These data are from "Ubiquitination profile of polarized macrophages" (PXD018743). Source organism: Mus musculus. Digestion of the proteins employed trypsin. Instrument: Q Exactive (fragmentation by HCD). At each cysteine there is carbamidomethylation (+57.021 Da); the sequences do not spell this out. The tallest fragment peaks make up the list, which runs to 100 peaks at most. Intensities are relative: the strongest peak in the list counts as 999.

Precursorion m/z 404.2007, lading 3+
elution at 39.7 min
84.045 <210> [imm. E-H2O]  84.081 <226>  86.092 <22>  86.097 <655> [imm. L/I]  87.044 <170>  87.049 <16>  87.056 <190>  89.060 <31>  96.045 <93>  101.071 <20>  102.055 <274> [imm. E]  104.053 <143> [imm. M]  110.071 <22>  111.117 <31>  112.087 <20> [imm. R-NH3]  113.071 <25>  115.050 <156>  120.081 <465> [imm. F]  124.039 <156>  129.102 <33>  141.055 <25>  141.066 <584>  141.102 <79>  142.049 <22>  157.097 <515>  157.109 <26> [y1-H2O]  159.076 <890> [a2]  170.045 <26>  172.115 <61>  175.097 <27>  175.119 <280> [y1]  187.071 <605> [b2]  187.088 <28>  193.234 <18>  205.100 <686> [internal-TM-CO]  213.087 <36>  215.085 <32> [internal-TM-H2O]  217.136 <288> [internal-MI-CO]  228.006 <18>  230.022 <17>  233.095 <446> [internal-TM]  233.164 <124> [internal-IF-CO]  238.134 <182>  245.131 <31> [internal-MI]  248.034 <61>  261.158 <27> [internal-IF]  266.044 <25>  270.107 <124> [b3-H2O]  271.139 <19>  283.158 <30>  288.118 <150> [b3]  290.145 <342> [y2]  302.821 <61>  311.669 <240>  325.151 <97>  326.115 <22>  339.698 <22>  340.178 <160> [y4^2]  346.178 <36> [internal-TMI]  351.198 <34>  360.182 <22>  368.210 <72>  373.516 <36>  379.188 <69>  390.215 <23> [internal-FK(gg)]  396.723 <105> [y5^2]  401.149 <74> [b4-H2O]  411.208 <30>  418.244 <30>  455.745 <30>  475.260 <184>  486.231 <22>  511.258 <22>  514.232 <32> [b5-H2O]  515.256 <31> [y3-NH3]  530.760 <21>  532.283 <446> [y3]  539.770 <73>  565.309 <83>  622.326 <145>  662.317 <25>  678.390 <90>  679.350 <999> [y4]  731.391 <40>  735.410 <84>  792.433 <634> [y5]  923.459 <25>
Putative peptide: GETMIFK(gg)DR (confidence 99%)
PTMs: a diglycine remnant of ubiquitin on K7; Formula: C51H83N15O17S; Calculated mass: 1209.5812 Da; Share of listed intensity explained: 65%; Cleavages seen: 7 of 8; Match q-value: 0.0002; Protein's organism: Mus musculus; Stretches of unproven order: G1-E2